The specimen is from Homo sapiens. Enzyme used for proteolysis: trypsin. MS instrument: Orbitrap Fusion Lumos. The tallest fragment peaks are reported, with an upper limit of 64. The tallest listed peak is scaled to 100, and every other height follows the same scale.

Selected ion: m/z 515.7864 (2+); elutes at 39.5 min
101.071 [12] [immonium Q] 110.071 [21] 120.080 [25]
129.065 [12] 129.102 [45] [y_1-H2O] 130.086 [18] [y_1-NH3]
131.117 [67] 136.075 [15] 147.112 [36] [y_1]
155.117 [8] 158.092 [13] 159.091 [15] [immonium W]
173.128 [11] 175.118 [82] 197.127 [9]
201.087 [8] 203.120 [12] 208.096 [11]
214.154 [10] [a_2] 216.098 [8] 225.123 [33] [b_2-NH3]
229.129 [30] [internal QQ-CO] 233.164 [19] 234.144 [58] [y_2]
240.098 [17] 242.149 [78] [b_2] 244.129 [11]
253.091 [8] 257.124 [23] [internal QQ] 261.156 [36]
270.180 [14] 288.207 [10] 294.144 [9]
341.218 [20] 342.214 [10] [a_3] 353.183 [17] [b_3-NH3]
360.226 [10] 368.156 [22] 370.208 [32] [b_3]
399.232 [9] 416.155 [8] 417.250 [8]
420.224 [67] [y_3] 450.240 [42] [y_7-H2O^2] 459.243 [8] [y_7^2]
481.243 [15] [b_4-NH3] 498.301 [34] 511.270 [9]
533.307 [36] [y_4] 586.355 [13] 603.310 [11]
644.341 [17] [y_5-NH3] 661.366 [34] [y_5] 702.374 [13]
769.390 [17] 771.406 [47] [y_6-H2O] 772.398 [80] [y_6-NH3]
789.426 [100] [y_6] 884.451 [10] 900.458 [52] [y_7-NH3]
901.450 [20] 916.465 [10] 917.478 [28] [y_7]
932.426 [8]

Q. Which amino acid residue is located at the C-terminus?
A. K, lysine.

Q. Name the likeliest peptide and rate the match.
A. LQQQLWSK
P(correct): 99%

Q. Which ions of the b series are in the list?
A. b2 and b3.

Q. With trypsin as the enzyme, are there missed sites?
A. It has none.

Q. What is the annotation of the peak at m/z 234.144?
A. The peak at m/z 234.144 is y_2: the last 2 residues (SK), charge 1+.

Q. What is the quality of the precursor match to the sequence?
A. Expected m/z 515.7876; deviation -2.4 ppm.